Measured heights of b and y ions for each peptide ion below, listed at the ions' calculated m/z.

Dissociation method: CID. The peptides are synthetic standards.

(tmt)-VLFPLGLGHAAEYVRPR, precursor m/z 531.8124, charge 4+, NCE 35
175.119:11 "y1",214.640:22 "y3^2",230.806:44 "y5^3"
272.172:33 "y2",329.239:33 "b1",345.706:165 "y5^2"
366.865:209 "y9^3",385.872:209 "y10^3",410.227:11 "y6^2"
423.567:132 "y11^3",442.323:363 "b2",445.746:154 "y7^2"
480.269:33 "y13^3",481.264:198 "y8^2",512.620:714 "y14^3"
549.794:396 "y9^2",561.642:55 "y15^3",578.305:670 "y10^2"
582.361:77 "b9^2",589.391:1000 "b3",599.337:22 "y16^3"
617.879:33 "b10^2",618.359:44 "b15^3",634.847:242 "y11^2"
653.398:22 "b11^2",663.357:923 "y12^2",690.405:22 "y5"
717.919:165 "b12^2",719.899:341 "y13^2",768.426:198 "y14^2"
799.528:88 "b5",848.985:33 "b14^2",856.549:220 "b6"
890.484:11 "y7",969.633:33 "b7",1026.655:33 "b8"

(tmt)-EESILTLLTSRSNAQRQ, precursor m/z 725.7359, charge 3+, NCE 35
303.178:57 "y2",359.213:200 "b1",430.228:29 "y7^2"
431.236:57 "y3",488.255:286 "b2",502.273:114 "y4"
575.287:314 "b3",580.810:57 "y10^2",616.316:171 "y5"
637.352:57 "y11^2",688.371:771 "b4",703.348:514 "y6"
736.930:257 "b11^2",744.418:229 "y13^2",780.446:171 "b12^2"
800.960:143 "y14^2",801.456:657 "b5",837.467:486 "b13^2"
844.476:828 "y15^2",859.449:143 "y7",872.986:457 "b14^2"
902.503:571 "b6",908.997:743 "y16^2",937.015:1000 "b15^2"
946.481:314 "y8",1015.587:371 "b7",1128.671:143 "b8"

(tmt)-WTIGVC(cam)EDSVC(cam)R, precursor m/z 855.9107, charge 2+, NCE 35
335.150:30 "y2",416.250:240 "b1",434.218:30 "y3"
517.297:290 "b2",521.250:1000 "y4",630.381:230 "b3"
636.277:180 "y5",687.403:260 "b4",765.320:50 "y6"
786.471:330 "b5",925.350:240 "y7",946.502:90 "b6"
1024.419:90 "y8",1075.544:170 "b7",1081.440:660 "y9"
1190.571:820 "b8",1194.524:260 "y10",1277.603:110 "b9"
1295.572:510 "y11",1376.672:90 "b10",1536.702:70 "b11"

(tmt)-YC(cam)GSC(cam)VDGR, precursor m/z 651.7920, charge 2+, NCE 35
232.140:480 "y2",347.167:10 "y3",393.234:60 "b1"
553.264:40 "b2",606.266:100 "y5",610.286:40 "b3"
697.318:30 "b4",750.320:40 "y7",857.348:50 "b5"
910.351:90 "y8",956.417:80 "b6",1071.444:1000 "b7"
1128.465:40 "b8"

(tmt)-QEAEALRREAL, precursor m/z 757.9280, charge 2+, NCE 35
358.229:222 "b1",487.271:519 "b2",488.283:333 "y4"
514.796:185 "y9^2",558.308:148 "b3",579.317:74 "y10^2"
592.341:556 "b8^2",644.384:74 "y5",656.862:481 "b9^2"
687.351:741 "b4",692.381:1000 "b10^2",828.505:519 "y7"
871.472:148 "b6",957.548:37 "y8",1027.573:185 "b7"
1028.585:481 "y9",1157.627:37 "y10"

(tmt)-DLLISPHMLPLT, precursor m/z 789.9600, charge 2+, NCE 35
330.202:90 "y3",345.197:10 "b1",443.286:40 "y4"
503.300:490 "b7^2",504.781:20 "y9^2",568.820:660 "b8^2"
571.365:20 "b3",625.362:1000 "b9^2",673.889:120 "b10^2"
684.449:110 "b4",711.386:10 "y6",730.431:360 "b11^2"
771.481:170 "b5",808.439:40 "y7",868.534:10 "b6"
895.471:30 "y8",1005.593:80 "b7",1008.555:20 "y9"
1136.634:90 "b8",1234.723:10 "y11",1249.718:320 "b9"

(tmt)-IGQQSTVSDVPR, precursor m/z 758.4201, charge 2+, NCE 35
272.172:70 "y2",343.254:80 "b1",371.240:560 "y3"
400.276:40 "b2",486.267:10 "y4",528.334:70 "b3"
573.299:40 "y5",656.393:90 "b4",672.367:30 "y6"
743.425:60 "b5",773.415:30 "y7",844.473:70 "b6"
860.447:80 "y8",943.541:80 "b7",988.506:60 "y9"
1030.573:40 "b8",1116.564:30 "y10",1145.600:1000 "b9"
1173.586:250 "y11",1244.668:180 "b10",1341.721:30 "b11"

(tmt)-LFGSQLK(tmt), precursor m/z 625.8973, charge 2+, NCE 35
343.254:420 "b1",376.276:310 "y1",489.360:220 "y2"
490.323:290 "b2",547.344:180 "b3",634.376:70 "b4"
704.450:170 "y4",761.472:570 "y5",762.435:280 "b5"
875.519:230 "b6",908.540:1000 "y6"

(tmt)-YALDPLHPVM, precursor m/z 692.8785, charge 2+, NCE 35
249.127:20 "y2",346.180:370 "y3",347.191:60 "y6^2"
393.234:180 "b1",464.271:210 "b2",483.238:110 "y4"
520.292:460 "b7^2",568.819:130 "b8^2",577.355:250 "b3"
596.323:30 "y5",618.353:750 "b9^2",789.434:20 "b5"
808.402:10 "y7",902.518:570 "b6",992.523:20 "y9"
1039.577:1000 "b7"

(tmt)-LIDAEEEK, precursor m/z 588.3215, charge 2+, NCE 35
276.155:200 "y2",343.254:90 "b1",405.198:100 "y3"
456.338:80 "b2",534.241:40 "y4",571.365:1000 "b3"
605.278:570 "y5",642.402:150 "b4",720.305:30 "y6"
771.445:450 "b5",833.389:50 "y7",900.488:760 "b6"
1029.530:340 "b7"

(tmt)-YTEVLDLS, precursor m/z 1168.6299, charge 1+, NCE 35
393.234:80 "b1",494.281:90 "b2",623.324:560 "b3"
722.392:700 "b4",835.476:600 "b5",950.503:520 "b6"
1063.587:1000 "b7"